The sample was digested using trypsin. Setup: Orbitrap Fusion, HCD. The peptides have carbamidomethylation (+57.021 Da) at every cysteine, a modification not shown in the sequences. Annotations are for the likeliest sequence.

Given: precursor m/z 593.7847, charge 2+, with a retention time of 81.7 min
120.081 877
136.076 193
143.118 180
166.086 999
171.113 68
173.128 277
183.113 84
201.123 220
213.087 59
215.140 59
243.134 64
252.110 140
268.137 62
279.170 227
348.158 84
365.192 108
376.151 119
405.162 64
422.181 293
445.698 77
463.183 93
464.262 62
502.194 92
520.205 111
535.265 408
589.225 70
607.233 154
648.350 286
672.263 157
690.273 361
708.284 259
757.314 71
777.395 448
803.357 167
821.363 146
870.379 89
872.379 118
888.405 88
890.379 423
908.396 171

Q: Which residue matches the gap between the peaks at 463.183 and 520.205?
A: Spacing 57.022 -> glycine (G), residue mass 57.021.

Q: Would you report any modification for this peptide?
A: The answer is no.

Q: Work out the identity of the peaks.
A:
F immonium 120.081
Y immonium 136.076
y1 166.086
int. IS-CO 173.128
int. IS-H2O 183.113
int. IS 201.123
b2 213.087
int. TI 215.140
y2 279.170
a3 348.158
b3 376.151
b4 463.183
b5-H2O 502.194
b5 520.205
b6-H2O 589.225
b6 607.233
b7-H2O 690.273
b7 708.284
b8-H2O 803.357
b8 821.363
b9 908.396

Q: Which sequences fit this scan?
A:
* DPYSGSTISLF: 0.99